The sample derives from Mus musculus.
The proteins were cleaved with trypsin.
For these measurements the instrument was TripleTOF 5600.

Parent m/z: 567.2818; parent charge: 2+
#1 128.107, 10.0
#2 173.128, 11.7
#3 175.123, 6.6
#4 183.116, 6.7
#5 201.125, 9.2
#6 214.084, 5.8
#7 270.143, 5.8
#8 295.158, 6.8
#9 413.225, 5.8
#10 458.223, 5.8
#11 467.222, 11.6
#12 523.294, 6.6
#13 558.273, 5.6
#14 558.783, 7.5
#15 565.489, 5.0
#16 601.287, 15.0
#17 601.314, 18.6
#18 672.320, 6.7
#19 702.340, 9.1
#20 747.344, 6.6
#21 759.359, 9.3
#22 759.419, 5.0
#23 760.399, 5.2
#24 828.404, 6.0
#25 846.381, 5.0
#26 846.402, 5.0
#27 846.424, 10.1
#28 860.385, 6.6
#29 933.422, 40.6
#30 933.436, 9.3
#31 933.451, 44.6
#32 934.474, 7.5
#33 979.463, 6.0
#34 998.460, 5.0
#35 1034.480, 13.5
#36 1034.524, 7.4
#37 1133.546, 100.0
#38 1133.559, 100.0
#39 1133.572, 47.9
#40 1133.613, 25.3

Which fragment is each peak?
y3 +THR = 413.225, y5 +ST = 601.314, y6 +T = 702.340, y7 +G = 759.359, y8 +S = 846.402, y9 +S = 933.436, y9++ = 467.222, y10 +T = 1034.480, b2 +VT = 201.125, y8-H2O = 828.404, y9-H2O++ = 458.223, b2-H2O = 183.116, b3-H2O = 270.143, a2 = 173.128, p-H2O++ = 558.273, p = 1133.546

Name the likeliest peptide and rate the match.
1. VTSSGTSTTHR 99%

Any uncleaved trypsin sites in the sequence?
There are none.